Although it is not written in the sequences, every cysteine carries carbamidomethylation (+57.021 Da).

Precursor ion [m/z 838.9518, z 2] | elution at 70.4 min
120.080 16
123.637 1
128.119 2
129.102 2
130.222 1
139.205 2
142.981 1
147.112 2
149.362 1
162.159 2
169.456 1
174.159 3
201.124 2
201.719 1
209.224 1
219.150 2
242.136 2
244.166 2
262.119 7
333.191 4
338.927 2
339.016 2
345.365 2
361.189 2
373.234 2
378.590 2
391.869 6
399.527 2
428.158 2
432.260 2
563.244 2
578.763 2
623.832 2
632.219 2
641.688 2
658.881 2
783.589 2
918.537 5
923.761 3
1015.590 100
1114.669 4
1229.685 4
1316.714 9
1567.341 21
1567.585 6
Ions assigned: Imm-F (120.080), internal TV (201.124), b3 (262.119), a4 (333.191), b4 (361.189), b6 (563.244), y8 (918.537), y9 (1015.590), y11 (1229.685), y12 (1316.714)
Peptide call: GGFVSDVPPVFTVTVR (prob. 90%)
Modified residues: none
Precursor mass error: -2.6 ppm
Matched intensity: 61%
Cleavages seen: 6 of 15
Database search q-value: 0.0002
Taxon: Schistosoma mansoni
Order not fixed by the main ion series: G1-F3, P9-R16

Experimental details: The origin of the sample is Schistosoma mansoni. Experimental condition: material: esophageal fragment of adult worm; time: adult, 45 days after mouse infection. Digestion enzyme: trypsin. Mass spectrometer used: Q Exactive HF.